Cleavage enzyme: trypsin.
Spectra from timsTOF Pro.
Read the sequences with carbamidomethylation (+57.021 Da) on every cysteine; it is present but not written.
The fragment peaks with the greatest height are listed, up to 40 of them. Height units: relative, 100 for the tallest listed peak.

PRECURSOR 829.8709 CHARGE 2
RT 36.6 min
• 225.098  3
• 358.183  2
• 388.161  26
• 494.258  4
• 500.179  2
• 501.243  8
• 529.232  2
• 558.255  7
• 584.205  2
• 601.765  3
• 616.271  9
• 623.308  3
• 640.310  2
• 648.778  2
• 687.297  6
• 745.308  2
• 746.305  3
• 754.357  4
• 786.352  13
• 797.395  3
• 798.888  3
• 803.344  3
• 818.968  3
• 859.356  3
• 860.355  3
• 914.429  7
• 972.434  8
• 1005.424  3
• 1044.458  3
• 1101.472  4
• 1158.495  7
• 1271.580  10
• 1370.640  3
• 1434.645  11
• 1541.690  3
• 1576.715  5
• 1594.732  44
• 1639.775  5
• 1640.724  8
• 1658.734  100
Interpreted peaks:
ion	m/z
y(4)	558.255
y(5) +E	687.297
y(7) +NI	914.429
y(9) +DE	1158.495
y(10) +L	1271.580
y(11) +Y	1434.645
y(12)++ +H	786.352
b(2) +SH	225.098
b(3) +Y	388.161
b(4) +L	501.243
b(5) +D	616.271
b(6) +E	745.308
b(7) +N	859.356
b(8) +I	972.434
b(9) +E	1101.472
b(10)++ +T	601.765
y(4)-CH4SO	494.258
y(11)-CH4SO	1370.640
y(12)-CH4SO++	754.357
p	1658.734
Match: SHYLDENIETYM[+15.9949]K
P(correct): 99%
PTMs: oxidation on M12
Calculated monoisotopic mass: 1657.7294 Da
Matched intensity: 70%
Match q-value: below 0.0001